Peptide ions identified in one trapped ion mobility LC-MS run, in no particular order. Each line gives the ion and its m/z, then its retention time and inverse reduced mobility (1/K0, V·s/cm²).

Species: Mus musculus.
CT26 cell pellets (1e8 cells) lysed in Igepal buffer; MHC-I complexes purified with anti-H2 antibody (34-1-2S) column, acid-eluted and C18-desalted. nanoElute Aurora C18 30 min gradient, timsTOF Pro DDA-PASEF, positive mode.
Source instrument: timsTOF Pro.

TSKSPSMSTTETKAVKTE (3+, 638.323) RT 9.6 min; 1/K0 = 0.963
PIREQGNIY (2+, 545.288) RT 15.6 min; 1/K0 = 0.886
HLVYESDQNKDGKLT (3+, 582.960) RT 10.5 min; 1/K0 = 0.923
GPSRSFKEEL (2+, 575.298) RT 12.8 min; 1/K0 = 0.923
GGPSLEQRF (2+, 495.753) RT 15.0 min; 1/K0 = 0.840
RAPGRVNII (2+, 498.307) RT 11.8 min; 1/K0 = 0.878
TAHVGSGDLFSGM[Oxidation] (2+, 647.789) RT 17.2 min; 1/K0 = 0.957
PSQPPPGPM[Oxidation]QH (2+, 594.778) RT 9.0 min; 1/K0 = 0.896
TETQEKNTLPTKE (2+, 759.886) RT 9.4 min; 1/K0 = 1.064
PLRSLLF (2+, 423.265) RT 25.0 min; 1/K0 = 0.826
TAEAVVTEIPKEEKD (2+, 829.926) RT 14.7 min; 1/K0 = 1.154
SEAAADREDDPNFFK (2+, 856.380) RT 15.2 min; 1/K0 = 1.134
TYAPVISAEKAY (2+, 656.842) RT 17.8 min; 1/K0 = 0.978
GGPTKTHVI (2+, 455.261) RT 3.4 min; 1/K0 = 0.829
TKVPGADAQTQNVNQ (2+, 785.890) RT 11.0 min; 1/K0 = 1.067
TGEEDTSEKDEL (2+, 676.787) RT 11.4 min; 1/K0 = 0.977
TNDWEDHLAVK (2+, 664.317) RT 15.7 min; 1/K0 = 0.988
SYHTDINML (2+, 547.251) RT 19.5 min; 1/K0 = 0.898
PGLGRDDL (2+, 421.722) RT 16.0 min; 1/K0 = 0.799
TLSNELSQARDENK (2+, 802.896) RT 11.7 min; 1/K0 = 1.095
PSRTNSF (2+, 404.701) RT 9.3 min; 1/K0 = 0.781
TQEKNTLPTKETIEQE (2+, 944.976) RT 12.6 min; 1/K0 = 1.170
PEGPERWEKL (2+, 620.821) RT 14.4 min; 1/K0 = 0.953
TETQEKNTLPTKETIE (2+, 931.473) RT 12.6 min; 1/K0 = 1.175
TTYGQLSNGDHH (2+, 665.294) RT 9.5 min; 1/K0 = 1.011
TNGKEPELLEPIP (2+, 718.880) RT 21.7 min; 1/K0 = 0.995
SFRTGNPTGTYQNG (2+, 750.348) RT 11.8 min; 1/K0 = 1.023
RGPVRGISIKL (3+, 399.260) RT 16.0 min; 1/K0 = 0.754
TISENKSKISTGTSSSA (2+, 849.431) RT 9.4 min; 1/K0 = 1.123
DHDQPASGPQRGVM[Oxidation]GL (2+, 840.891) RT 13.0 min; 1/K0 = 1.081
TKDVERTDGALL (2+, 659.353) RT 13.2 min; 1/K0 = 0.995
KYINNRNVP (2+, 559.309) RT 9.6 min; 1/K0 = 0.919
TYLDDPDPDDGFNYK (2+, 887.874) RT 20.3 min; 1/K0 = 1.118
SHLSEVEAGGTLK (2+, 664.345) RT 12.0 min; 1/K0 = 1.002
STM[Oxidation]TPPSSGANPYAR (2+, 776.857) RT 11.3 min; 1/K0 = 1.036
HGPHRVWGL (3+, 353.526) RT 11.0 min; 1/K0 = 0.738
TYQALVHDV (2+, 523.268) RT 16.6 min; 1/K0 = 0.872
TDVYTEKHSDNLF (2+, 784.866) RT 16.3 min; 1/K0 = 1.092
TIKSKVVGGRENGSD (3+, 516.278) RT 2.3 min; 1/K0 = 0.829
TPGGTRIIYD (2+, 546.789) RT 14.4 min; 1/K0 = 0.880
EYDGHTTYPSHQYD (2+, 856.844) RT 11.6 min; 1/K0 = 1.091
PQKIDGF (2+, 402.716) RT 13.8 min; 1/K0 = 0.774
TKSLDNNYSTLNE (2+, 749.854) RT 13.8 min; 1/K0 = 1.044
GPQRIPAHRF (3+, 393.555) RT 9.6 min; 1/K0 = 0.737
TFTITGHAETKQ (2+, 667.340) RT 11.2 min; 1/K0 = 1.035
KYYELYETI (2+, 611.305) RT 21.1 min; 1/K0 = 0.953
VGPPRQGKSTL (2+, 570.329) RT 9.5 min; 1/K0 = 0.915
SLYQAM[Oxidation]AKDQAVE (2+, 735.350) RT 13.1 min; 1/K0 = 1.029
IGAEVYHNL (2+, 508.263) RT 16.2 min; 1/K0 = 0.857
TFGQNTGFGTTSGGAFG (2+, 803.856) RT 22.4 min; 1/K0 = 1.074